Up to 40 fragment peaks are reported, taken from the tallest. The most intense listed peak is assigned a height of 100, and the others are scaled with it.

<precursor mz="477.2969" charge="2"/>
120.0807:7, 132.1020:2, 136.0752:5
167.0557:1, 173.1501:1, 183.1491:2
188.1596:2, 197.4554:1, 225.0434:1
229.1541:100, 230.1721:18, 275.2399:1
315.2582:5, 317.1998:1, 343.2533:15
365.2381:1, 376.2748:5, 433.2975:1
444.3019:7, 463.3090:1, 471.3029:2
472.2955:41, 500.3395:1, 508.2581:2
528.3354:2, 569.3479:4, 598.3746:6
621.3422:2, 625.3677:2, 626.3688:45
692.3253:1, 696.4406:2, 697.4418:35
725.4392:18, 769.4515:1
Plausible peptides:
1. [TMT6plex]-LEPGVPL, near certain
Chemical formula: C42[13C]4H77N8[15N]O12; Error: -0.4 ppm; Share of listed intensity explained: 81%; Bond coverage: 6 of 6; Precursor neutral mass: 952.579 Da
Annotated peaks:
ion	m/z
y1	132.1020
y2	229.1541
b1	343.2533
b2	472.2955
b3	569.3479
b4	626.3688
b5	725.4392
a1	315.2582
a2	444.3019
a4	598.3746
a5	697.4418

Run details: The specimen is from Qipengyuania flava. The sample: strain: 21-3; genome: CP032228; material: cells; genotype: wild type; medium: 2216E marine broth in artificial seawater. Digested with trypsin. Precursors were fragmented using HCD; instrument: Q Exactive Plus.